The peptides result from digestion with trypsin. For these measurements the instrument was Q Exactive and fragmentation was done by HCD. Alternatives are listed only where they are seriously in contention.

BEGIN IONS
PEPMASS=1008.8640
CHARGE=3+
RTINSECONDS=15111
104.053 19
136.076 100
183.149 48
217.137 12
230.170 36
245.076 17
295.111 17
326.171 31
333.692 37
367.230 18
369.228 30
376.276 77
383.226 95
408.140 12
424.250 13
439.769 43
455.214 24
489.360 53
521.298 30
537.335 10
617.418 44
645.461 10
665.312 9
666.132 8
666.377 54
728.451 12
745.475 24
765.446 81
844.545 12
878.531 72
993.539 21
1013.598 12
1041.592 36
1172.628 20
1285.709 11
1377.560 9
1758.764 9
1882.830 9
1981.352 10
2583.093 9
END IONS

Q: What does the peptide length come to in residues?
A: Its length is 21 residues.

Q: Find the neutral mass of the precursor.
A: The neutral mass is 3023.570 Da, from (m/z − 1.00728) × 3.

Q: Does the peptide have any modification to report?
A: Yes, the peptide carries a TMT 6/10/11-plex tag on the N-terminus, methylthio (MMTS) blocking on C16 and a TMT 6/10/11-plex tag on K21.

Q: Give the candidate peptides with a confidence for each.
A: (+229.16)-HGLEVIYMIEPIDEYC(+45.99)VQQLK(+229.16)
How sure: secure, 99%

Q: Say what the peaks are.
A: [(376.276, "y1"), (489.360, "y2"), (617.418, "y3"), (745.475, "y4"), (844.545, "y5"), (993.539, "y6"), (367.230, "b1"), (424.250, "b2"), (537.335, "b3"), (666.377, "b4"), (333.692, "b4 2+"), (765.446, "b5"), (383.226, "b5 2+"), (878.531, "b6"), (439.769, "b6 2+"), (1041.592, "b7"), (521.298, "b7 2+"), (1172.628, "b8"), (1285.709, "b9"), (728.451, "y4-NH3"), (1013.598, "a7"), (245.076, "internal DE"), (295.111, "internal YM"), (326.171, "internal PID"), (408.140, "internal DEY"), (455.214, "internal EPID"), (104.053, "Imm-M"), (136.076, "Imm-Y"), (230.170, "whole tag")]

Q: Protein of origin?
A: Heat shock protein HSP 90-alpha (HSP90AA1, P30946), residues 490 to 510.